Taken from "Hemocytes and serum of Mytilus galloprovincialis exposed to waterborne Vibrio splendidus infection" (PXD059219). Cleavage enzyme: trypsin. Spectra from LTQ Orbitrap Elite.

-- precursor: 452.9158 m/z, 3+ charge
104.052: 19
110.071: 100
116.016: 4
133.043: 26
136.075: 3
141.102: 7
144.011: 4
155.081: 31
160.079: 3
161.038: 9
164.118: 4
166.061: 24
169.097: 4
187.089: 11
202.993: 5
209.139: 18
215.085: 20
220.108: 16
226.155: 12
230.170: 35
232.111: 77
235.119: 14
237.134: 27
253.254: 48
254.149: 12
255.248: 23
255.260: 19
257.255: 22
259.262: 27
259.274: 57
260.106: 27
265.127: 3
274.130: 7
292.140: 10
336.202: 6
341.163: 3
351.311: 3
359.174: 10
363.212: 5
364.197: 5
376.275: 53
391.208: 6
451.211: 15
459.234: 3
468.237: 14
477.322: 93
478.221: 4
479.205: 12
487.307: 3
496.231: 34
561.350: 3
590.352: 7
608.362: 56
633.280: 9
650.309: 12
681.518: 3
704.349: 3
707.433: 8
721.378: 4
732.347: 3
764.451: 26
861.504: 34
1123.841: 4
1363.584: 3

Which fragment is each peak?
104.052  imm M
110.071  imm H
133.043  a1
155.081  int. PG
209.139  int. VH-CO
230.170  tag ion
232.111  a2
235.119  int. HP
237.134  int. VH
254.149  int. PGV
260.106  b2
292.140  int. HPG
336.202  int. VVH
341.163  b3-H2O
359.174  b3
376.275  y1
391.208  int. VHPG
468.237  a4
477.322  y2
478.221  b4-H2O
496.231  b4
590.352  y3-H2O
608.362  y3
650.309  b6
707.433  y4
764.451  y5
861.504  y6

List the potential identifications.
C(cam)VVHPGVMTK(tmt)
Certainty: secure

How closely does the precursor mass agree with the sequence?
Calculation gives m/z 452.9158, hence an error of -0.1 ppm.

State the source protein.
Retinol-binding protein 4 (MGAL_10B023796, A0A8B6BQI5), residues 96 to 105.

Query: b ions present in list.
b2, b3, b4 and b6.